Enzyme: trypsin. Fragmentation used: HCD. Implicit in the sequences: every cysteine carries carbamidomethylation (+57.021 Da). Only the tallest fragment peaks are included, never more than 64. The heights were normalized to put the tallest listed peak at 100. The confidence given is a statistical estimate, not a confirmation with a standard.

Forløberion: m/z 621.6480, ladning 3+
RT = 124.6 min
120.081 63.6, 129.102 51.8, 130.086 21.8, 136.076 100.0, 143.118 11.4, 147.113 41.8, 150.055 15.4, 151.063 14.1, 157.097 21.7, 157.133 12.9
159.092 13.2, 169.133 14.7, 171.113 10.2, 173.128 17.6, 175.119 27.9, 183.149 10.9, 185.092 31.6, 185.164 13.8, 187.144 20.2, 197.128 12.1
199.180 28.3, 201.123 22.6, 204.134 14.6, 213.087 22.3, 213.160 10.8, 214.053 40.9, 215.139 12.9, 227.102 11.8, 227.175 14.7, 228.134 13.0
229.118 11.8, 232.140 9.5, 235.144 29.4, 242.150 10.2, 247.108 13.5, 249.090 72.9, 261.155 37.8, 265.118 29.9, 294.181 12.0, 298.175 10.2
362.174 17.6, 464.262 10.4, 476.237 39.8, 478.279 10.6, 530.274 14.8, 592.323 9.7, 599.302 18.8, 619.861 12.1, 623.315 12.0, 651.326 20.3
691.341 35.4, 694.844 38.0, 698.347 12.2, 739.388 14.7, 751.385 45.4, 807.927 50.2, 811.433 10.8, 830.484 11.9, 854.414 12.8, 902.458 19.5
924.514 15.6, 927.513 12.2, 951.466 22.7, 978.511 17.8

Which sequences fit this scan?
#1 TM(ox)IISPERLDPFADGGK: 0.99

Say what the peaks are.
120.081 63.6 [immonium F], 129.102 51.8 [y(1)-H2O], 130.086 21.8 [y(1)-NH3], 136.076 100.0 [unknown], 143.118 11.4 [unknown], 147.113 41.8 [y(1)], 150.055 15.4 [unknown], 151.063 14.1 [unknown], 157.097 21.7 [unknown], 157.133 12.9 [unknown]
159.092 13.2 [unknown], 169.133 14.7 [unknown], 171.113 10.2 [unknown], 173.128 17.6 [unknown], 175.119 27.9 [unknown], 183.149 10.9 [unknown], 185.092 31.6 [b(2)-CH4SO], 185.164 13.8 [unknown], 187.144 20.2 [unknown], 197.128 12.1 [unknown]
199.180 28.3 [unknown], 201.123 22.6 [unknown], 204.134 14.6 [y(2)], 213.087 22.3 [unknown], 213.160 10.8 [unknown], 214.053 40.9 [unknown], 215.139 12.9 [unknown], 227.102 11.8 [unknown], 227.175 14.7 [unknown], 228.134 13.0 [unknown]
229.118 11.8 [unknown], 232.140 9.5 [unknown], 235.144 29.4 [unknown], 242.150 10.2 [unknown], 247.108 13.5 [unknown], 249.090 72.9 [b(2)], 261.155 37.8 [y(3)], 265.118 29.9 [unknown], 294.181 12.0 [unknown], 298.175 10.2 [b(3)-CH4SO]
362.174 17.6 [b(3)], 464.262 10.4 [unknown], 476.237 39.8 [unknown], 478.279 10.6 [unknown], 530.274 14.8 [unknown], 592.323 9.7 [unknown], 599.302 18.8 [unknown], 619.861 12.1 [unknown], 623.315 12.0 [unknown], 651.326 20.3 [y(12)^2]
691.341 35.4 [y(7)], 694.844 38.0 [y(13)^2], 698.347 12.2 [unknown], 739.388 14.7 [unknown], 751.385 45.4 [y(14)^2], 807.927 50.2 [y(15)^2], 811.433 10.8 [unknown], 830.484 11.9 [unknown], 854.414 12.8 [unknown], 902.458 19.5 [unknown]
924.514 15.6 [unknown], 927.513 12.2 [unknown], 951.466 22.7 [unknown], 978.511 17.8 [unknown]
Probably co-isolated: EYPDFNFVGR [z=2] - y(1) 175.119, y(2) 232.140, y(4) 478.279, y(5) 592.323, y(6) 739.388, y(7) 854.414, y(8) 951.466